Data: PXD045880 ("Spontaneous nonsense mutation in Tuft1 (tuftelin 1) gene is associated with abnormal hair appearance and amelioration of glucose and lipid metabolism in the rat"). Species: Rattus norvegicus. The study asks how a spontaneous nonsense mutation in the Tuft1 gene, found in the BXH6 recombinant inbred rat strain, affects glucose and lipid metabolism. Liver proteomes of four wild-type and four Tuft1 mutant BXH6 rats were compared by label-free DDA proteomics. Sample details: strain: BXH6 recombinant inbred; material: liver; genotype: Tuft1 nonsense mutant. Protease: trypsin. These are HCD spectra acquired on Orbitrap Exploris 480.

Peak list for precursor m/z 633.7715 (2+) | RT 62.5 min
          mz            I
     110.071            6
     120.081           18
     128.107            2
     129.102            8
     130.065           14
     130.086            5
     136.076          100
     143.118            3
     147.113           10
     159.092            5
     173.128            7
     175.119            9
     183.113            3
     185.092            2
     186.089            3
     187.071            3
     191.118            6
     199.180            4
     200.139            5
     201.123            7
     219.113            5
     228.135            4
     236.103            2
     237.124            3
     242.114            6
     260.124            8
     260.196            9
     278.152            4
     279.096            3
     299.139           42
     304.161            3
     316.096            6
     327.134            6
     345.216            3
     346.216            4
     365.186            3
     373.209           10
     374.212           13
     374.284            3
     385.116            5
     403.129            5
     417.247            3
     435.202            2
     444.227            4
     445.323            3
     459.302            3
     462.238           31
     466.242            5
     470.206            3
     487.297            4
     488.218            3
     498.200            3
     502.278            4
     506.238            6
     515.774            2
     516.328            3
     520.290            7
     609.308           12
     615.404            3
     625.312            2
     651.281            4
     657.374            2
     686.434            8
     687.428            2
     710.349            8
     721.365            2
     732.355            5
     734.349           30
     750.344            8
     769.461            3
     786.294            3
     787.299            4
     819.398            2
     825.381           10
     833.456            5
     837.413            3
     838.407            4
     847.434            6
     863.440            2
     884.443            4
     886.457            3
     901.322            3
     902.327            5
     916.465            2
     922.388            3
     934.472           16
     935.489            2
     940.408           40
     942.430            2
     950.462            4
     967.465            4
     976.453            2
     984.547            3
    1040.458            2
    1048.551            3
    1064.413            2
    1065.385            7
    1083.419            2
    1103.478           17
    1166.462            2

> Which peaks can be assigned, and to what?
147.113	y1 +K
278.152	y2 +M
365.186	y3 +S
462.238	y4 +P
609.308	y5 +F
710.349	y6 +T
825.381	y7 +D
940.408	y8 +D
1103.478	y9 +Y
327.134	b2 +YY
129.102	y1-H2O
130.086	y1-NH3
444.227	y4-H2O
787.299	b6-H2O
299.139	a2
185.092	internal-PS
279.096	internal-YD
120.081	imm(F)
136.076	imm(Y)

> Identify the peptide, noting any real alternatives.
YYDDTFPSMK (very strong)
Probably co-isolated: EGM[Oxidation]SIVEAMER, charge 2, m/z 634.29; its peaks: y1 175.119, b2 187.071, y2 304.161, y3 435.202, y4 506.238, y6 734.349, y7 847.434, y8 934.472